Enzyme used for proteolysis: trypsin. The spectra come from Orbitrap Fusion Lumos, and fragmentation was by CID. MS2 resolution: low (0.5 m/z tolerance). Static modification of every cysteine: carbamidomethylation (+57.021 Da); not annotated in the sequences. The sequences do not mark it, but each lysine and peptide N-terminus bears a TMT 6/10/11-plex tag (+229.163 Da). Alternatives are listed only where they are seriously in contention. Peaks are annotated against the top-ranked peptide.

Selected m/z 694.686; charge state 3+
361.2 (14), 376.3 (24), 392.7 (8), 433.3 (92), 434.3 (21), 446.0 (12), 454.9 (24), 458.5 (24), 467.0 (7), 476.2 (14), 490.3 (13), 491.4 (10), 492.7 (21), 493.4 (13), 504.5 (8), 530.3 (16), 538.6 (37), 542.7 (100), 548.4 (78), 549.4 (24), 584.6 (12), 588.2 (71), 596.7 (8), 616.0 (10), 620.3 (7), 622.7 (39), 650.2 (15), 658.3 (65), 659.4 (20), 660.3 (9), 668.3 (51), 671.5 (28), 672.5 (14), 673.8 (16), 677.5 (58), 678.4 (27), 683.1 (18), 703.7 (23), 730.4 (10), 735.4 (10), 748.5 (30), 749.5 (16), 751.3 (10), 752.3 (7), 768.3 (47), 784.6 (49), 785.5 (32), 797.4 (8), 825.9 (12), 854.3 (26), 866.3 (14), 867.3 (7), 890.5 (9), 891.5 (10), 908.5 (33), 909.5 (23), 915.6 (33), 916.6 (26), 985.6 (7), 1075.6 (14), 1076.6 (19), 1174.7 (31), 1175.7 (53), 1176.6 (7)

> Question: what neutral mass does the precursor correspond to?
Multiplying (m/z − 1.00728) by 3 gives a neutral mass of 2081.036 Da.

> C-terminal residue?
The residue is lysine (K).

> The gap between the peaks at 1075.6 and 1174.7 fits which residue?
The match is valine (V): gap 99.1, residue mass 99.1.

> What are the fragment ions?
376.3: y1+ +K
433.3: y2+ +G
548.4: y3+ +D
677.5: y4+ +E
748.5: y5+ +A
908.5: y6+ +C
454.9: y6++
504.5: y7++ +V
584.6: y8++ +C
650.2: y9++ +M
671.5: b4+
784.6: b5+ +I
915.6: b6+ +M
1075.6: b7+ +C
538.6: b7++
1174.7: b8+ +V
588.2: b8++
668.3: b9++ +C
703.7: b10++ +A
768.3: b11++ +E
854.3: b13++ +DG
890.5: y6-H2O+
891.5: y6-NH3+
434.3: y2+ M+1
549.4: y3+ M+1
672.5: b4+ M+1
678.4: y4+ M+1
749.5: y5+ M+1
785.5: b5+ M+1
909.5: y6+ M+1

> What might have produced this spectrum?
NVEVIMCVCAEDGK - high

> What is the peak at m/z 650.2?
At m/z 650.2: y9++, corresponding to the last 9 residues (MCVCAEDGK), charge 2+.

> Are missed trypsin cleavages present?
Count: 0.